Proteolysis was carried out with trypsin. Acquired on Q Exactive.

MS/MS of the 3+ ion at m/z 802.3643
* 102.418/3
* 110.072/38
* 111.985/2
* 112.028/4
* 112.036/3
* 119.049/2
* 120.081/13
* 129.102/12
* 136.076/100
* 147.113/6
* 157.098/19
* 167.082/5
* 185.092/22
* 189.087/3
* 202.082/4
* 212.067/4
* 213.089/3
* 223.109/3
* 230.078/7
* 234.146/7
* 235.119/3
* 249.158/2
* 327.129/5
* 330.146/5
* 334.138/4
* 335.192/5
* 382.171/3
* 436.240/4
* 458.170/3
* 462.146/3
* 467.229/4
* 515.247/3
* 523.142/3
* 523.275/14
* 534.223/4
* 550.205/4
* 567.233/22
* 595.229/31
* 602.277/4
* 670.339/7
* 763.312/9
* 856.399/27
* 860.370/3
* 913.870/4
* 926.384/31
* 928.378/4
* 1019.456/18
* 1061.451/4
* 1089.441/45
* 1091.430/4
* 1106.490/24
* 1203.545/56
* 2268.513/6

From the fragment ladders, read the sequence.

Taking the precursor at m/z 802.3643 with its charge of 3+, we get a neutral mass of 2404.071 Da.

y ions, from the C-terminus, starting at water plus a proton (19.018):
y1 147.113: +128.095 = K
y2 234.146: +87.033 = S
y3 335.192: +101.046 = T
y4 436.240: +101.048 = T
y5 523.275: +87.035 = S
y6 670.339: +147.064 = F
y? 856.399: +186.060 = possibly W, or A + D, or E + G (order not shown)
y? 1019.456: +163.057 = Y
y? 1106.490: +87.034 = S
y? 1203.545: +97.055 = P
Beyond the last y ion, up to the whole peptide (MH+): 1201.53 = unidentified residues

b series (read from the N-terminus; start 1.007, a proton):
b2 230.078: +229.071 = possibly D + N (order not shown)
b3 327.129: +97.051 = P
b4 458.170: +131.041 = M
b5 595.229: +137.059 = H
b7 763.312: +168.083 = possibly A + P (order not shown)
b8 926.384: +163.072 = Y
b9 1089.441: +163.057 = Y

b 1089.441 plus y 1203.545 differs from the neutral mass plus two protons by 113.10 = L/I

Partial sequence: (229.071 Da)PMH(168.083 Da)YYLPSY(186.060 Da)FSTTSK. L is written for L/I.

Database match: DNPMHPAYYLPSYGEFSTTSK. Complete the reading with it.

DN accounts for the 229.071 gap (calc. 229.070).
PA accounts for the 168.083 gap (calc. 168.090).
GE accounts for the 186.060 gap (calc. 186.064).
Total: 2404.068 Da calculated, 2404.071 Da from the precursor.

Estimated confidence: 99%
Marked peaks:
y1: 147.113
y2: 234.146
y3: 335.192
y4: 436.240
y5: 523.275
y6: 670.339
y8: 856.399
y9: 1019.456
y10: 1106.490
y11: 1203.545
y11 2+: 602.277
b2: 230.078
b3: 327.129
b4: 458.170
b5: 595.229
b7: 763.312
b7 2+: 382.171
b8: 926.384
b9: 1089.441
y1-H2O: 129.102
b2-H2O: 212.067
a2: 202.082
a5: 567.233
a9: 1061.451
internal PS-CO: 157.098
internal PS-H2O: 167.082
internal PS: 185.092
internal ST: 189.087
internal HP: 235.119
internal GEF: 334.138
internal PSYGE: 534.223
Imm-H: 110.072
Imm-F: 120.081
Imm-Y: 136.076